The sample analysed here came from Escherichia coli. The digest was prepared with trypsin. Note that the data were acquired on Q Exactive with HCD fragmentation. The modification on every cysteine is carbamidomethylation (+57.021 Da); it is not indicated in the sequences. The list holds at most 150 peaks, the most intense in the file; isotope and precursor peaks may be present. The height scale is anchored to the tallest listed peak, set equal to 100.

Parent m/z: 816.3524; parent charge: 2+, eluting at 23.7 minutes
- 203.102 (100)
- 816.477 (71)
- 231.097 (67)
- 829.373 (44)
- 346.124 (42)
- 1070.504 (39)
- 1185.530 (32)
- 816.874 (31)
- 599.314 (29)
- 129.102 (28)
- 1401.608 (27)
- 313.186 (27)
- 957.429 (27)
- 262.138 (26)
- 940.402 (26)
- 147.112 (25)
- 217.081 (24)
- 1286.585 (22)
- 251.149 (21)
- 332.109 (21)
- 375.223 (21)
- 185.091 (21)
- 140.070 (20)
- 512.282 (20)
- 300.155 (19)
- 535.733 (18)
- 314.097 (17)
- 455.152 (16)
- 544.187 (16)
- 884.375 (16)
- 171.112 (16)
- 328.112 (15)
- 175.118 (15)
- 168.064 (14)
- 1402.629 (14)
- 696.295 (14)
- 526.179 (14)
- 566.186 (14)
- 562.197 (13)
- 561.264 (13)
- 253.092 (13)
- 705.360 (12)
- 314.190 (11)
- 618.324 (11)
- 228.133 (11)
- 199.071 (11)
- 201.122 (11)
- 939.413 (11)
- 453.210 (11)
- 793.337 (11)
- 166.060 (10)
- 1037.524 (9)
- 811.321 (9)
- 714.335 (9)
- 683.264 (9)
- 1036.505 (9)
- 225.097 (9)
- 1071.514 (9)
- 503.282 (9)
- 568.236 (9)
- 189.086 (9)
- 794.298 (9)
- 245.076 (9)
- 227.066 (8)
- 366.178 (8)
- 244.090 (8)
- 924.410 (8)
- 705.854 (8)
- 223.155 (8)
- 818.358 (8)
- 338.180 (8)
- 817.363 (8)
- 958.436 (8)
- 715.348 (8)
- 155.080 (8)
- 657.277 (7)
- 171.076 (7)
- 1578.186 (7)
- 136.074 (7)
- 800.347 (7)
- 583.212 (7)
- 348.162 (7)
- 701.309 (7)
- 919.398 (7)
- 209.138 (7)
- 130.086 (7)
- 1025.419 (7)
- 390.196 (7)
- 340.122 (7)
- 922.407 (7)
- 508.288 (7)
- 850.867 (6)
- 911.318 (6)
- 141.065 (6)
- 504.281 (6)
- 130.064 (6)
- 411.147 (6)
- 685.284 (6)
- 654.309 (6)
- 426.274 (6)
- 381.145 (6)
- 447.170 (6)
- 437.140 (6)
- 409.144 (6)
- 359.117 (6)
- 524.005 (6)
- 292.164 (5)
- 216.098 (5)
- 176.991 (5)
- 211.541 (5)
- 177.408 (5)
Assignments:
203.102 → a2
231.097 → b2
829.373 → y7
346.124 → b3
1070.504 → y9
1185.530 → y10
599.314 → y5
129.102 → y1-H2O
1401.608 → y12
957.429 → y8
262.138 → y2
940.402 → y8-NH3
147.112 → y1
217.081 → internal-DT
1286.585 → y11
251.149 → internal-HI
332.109 → internal-DTD
375.223 → y3
512.282 → y4
314.097 → internal-DTD-H2O
455.152 → internal-DDSH
544.187 → b5-H2O
328.112 → b3-H2O
562.197 → b5
199.071 → internal-DT-H2O
939.413 → y8-H2O
453.210 → internal-DSHI
714.335 → y6
225.097 → internal-SH
1071.514 → y9 M+1
189.086 → internal-DT-CO
245.076 → internal-ED
227.066 → internal-ED-H2O
366.178 → internal-HID
244.090 → internal-QD
223.155 → internal-HI-CO
338.180 → internal-SHI
958.436 → y8 M+1
657.277 → b6-H2O
701.309 → y12^2
130.086 → y1-NH3
340.122 → internal-DSH
447.170 → b4
359.117 → internal-QDD
216.098 → internal-QD-CO
Best match: TEDTDLQDDSHIDK
Reliability: 0.99
Monoisotopic mass: 1630.6958 Da | Intensity explained: 55% | Backbone bonds with an ion: 12 of 13 | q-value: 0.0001 | From protein: Na(+)/H(+) antiporter NhaB (nhaB, P0AFA8) | Protein's organism: Escherichia coli | Observed mass: 1630.690 Da | Residues whose order the peaks leave open: T1-E2